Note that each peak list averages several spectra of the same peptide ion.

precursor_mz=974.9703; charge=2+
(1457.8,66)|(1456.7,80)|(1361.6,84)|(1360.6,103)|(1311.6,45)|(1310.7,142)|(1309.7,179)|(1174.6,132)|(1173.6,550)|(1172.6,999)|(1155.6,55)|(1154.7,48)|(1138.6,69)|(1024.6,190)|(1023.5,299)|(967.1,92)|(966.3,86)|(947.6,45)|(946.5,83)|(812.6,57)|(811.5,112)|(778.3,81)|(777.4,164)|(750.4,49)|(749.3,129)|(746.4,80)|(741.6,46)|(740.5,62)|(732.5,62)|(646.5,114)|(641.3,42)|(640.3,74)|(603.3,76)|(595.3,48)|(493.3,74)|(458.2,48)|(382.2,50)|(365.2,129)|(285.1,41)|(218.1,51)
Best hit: C[Carbamidomethyl]GFQFHPESILTTQGAR
Probability: 90%
Lower-ranked matches: none close
Chemical formula: C85H129N25O26S; Calculated monoisotopic mass: 1947.9261 Da; Backbone bonds with an ion: 7 of 16; Source protein: Bifunctional protein TrpGD (trpGD, P00904); Taxon: Escherichia coli; Order taken from the database: C1-G2, P7-E8, S9-I10, L11-R17
Annotated peaks:
(1457.8,66) (y13 iso1)|(1456.7,80) (y13)|(1361.6,84) (?)|(1360.6,103) (?)|(1311.6,45) (?)|(1310.7,142) (y12 iso1)|(1309.7,179) (y12)|(1174.6,132) (?)|(1173.6,550) (y11 iso1)|(1172.6,999) (y11)|(1155.6,55) (y11-NH3)|(1154.7,48) (y11-H2O)|(1138.6,69) (?)|(1024.6,190) (?)|(1023.5,299) (?)|(967.1,92) (?)|(966.3,86) (parent-H2O²⁺)|(947.6,45) (y9 iso1)|(946.5,83) (y9)|(812.6,57) (?)|(811.5,112) (?)|(778.3,81) (b6 iso1)|(777.4,164) (b6)|(750.4,49) (?)|(749.3,129) (a6)|(746.4,80) (y7)|(741.6,46) (?)|(740.5,62) (?)|(732.5,62) (?)|(646.5,114) (y12-H2O²⁺)|(641.3,42) (?)|(640.3,74) (b5)|(603.3,76) (?)|(595.3,48) (?)|(493.3,74) (b4)|(458.2,48) (?)|(382.2,50) (?)|(365.2,129) (b3)|(285.1,41) (y3-H2O)|(218.1,51) (b2)

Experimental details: The sample is from Escherichia coli. Precursors were fragmented using HCD. Fragments were measured at unit resolution, so match them within 0.5 m/z.